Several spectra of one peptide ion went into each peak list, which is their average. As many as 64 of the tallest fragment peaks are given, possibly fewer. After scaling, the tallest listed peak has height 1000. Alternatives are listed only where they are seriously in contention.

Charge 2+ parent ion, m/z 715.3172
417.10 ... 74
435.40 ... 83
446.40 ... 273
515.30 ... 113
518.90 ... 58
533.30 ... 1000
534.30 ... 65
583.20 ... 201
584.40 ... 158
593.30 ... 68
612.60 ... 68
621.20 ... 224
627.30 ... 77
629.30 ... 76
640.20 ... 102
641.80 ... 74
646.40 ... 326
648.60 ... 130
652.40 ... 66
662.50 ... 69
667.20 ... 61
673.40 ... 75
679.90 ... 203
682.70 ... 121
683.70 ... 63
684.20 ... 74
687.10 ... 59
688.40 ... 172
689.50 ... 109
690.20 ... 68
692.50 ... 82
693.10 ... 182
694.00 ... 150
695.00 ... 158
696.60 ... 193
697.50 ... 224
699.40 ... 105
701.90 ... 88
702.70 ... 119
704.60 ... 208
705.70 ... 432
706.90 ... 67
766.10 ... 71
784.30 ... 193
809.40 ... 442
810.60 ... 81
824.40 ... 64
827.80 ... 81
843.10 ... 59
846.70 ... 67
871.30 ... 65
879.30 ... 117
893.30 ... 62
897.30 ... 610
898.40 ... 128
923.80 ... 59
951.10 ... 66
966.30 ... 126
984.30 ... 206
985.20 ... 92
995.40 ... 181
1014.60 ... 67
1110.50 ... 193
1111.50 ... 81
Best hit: DGFDWYISPSDK
Estimated probability: 0.99
Close rivals: n/a
Mods: none
Calculated mass: 1428.6198 Da
Cleavages seen: 6 of 11
Source protein: Actin cytoskeleton-regulatory complex protein end3 (end3, Q9USZ7)
Protein positions: 129-140
Species: Schizosaccharomyces pombe
Labelled peaks: b4-H2O 417.10, y4 446.40, y5-H2O 515.30, y5 533.30, y5 M+1 534.30, a5 593.30, b5 621.20, y6 646.40, b6 784.30, y7 809.40, y7 M+1 810.60, b7-H2O 879.30, b7 897.30, b7 M+1 898.40, b8-H2O 966.30, b8 984.30, b8 M+1 985.20, y8 995.40, y9 1110.50, y9 M+1 1111.50

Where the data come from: Sampled organism(s): Schizosaccharomyces pombe. Fragmentation technique: CID. Expect fragment mass errors of up to 0.5 m/z.